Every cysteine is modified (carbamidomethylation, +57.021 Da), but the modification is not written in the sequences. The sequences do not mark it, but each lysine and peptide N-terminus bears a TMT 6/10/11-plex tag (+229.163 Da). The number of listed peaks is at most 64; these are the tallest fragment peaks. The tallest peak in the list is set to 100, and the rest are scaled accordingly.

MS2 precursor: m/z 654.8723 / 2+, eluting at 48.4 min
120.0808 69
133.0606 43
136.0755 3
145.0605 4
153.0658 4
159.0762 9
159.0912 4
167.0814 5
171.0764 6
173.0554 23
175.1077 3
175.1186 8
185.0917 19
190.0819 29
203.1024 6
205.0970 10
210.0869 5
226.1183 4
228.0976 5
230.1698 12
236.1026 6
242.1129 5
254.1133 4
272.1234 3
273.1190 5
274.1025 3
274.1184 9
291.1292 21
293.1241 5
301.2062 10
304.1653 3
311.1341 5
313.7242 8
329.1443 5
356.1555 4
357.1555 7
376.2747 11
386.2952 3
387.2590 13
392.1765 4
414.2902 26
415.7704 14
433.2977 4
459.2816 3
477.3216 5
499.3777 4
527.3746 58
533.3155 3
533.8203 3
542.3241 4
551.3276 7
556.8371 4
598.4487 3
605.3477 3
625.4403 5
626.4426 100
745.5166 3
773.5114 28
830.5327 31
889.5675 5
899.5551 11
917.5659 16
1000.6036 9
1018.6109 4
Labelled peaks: y_1 at 133.0606 | y_2 at 190.0819 | y_3 at 291.1292 | y_4 at 392.1765 | b_1 at 301.2062 | b_2 at 414.2902 | b_3 at 527.3746 | b_4 at 626.4426 | b_5 at 773.5114 | b_6 at 830.5327 | b_7 at 917.5659 | b_8 at 1018.6109 | y_2-NH3 at 173.0554 | y_3-H2O at 273.1190 | y_3-NH3 at 274.1025 | b_7-H2O at 899.5551 | b_8-H2O at 1000.6036 | a_2 at 386.2952 | a_3 at 499.3777 | a_4 at 598.4487 | a_5 at 745.5166 | a_7 at 889.5675 | int GS at 145.0605 | int TG at 159.0762 | int TT-CO at 175.1077 | int TT-H2O at 185.0917 | int TT at 203.1024 | int FG at 205.0970 | int VFG at 304.1653 | imm F at 120.0808 | cleaved tag at 230.1698
Interpretation: ALIVFGSTTGN
Reliability: 0.99
Mods: only the fixed ones; Precursor error: +0.9 ppm; Intensity explained: 75%; Backbone bonds with an ion: 10 of 10; Source protein: Flavodoxin (DQK91_10335, A0A6P1ZH82); Protein positions: 4-14; Protein's organism: Oceanidesulfovibrio marinus; Observed mass: 1307.730 Da; Specificity: one end was not made by the enzyme; Order not shown by the fragments: none

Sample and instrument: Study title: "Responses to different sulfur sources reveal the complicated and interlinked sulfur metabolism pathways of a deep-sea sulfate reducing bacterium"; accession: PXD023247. The sample is from Oceanidesulfovibrio marinus. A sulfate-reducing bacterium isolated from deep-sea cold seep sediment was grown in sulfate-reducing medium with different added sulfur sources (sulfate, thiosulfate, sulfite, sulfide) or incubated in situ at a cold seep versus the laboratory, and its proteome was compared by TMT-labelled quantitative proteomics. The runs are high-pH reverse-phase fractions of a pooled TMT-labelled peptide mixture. The sample: run type: fraction series; strain: CS1; material: cells. Enzymatic digestion was performed using trypsin. Data were collected with HCD fragmentation on Q Exactive Plus.